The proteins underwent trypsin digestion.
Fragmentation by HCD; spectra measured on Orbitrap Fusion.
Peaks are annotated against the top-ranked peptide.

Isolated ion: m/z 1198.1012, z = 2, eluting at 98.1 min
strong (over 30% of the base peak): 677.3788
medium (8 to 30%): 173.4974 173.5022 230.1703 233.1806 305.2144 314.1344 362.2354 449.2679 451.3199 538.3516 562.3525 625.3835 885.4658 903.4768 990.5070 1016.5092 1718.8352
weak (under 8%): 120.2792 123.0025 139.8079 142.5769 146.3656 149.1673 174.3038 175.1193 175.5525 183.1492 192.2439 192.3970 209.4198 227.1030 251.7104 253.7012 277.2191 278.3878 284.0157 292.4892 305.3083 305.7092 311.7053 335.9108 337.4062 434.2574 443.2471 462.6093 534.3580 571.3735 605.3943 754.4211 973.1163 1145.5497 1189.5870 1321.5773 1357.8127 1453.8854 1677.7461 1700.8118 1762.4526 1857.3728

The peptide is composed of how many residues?
A total of 16 residues.

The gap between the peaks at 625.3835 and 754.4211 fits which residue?
Gap of 129.0376 observed, consistent with residue mass 129.0426 for glutamate (E).

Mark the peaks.
451.3199: y1 | 538.3516: y2 | 625.3835: y3 | 754.4211: y4 | 885.4658: y5 | 1016.5092: y6 | 1145.5497: y7 | 1718.8352: y12 | 362.2354: b1 | 449.2679: b2 | 562.3525: b3 | 677.3788: b4 | 903.4768: b6 | 990.5070: b7 | 1700.8118: y12-H2O | 534.3580: a3 | 1189.5870: p-NH3++ | 227.1030: internal-PE | 314.1344: internal-PES | 305.2144: whole tag

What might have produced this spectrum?
(+304.21)-GSLDPESIFEMMESSK(+304.21) (almost certain)

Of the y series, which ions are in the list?
y1, y2, y3, y4, y5, y6, y7 and y12.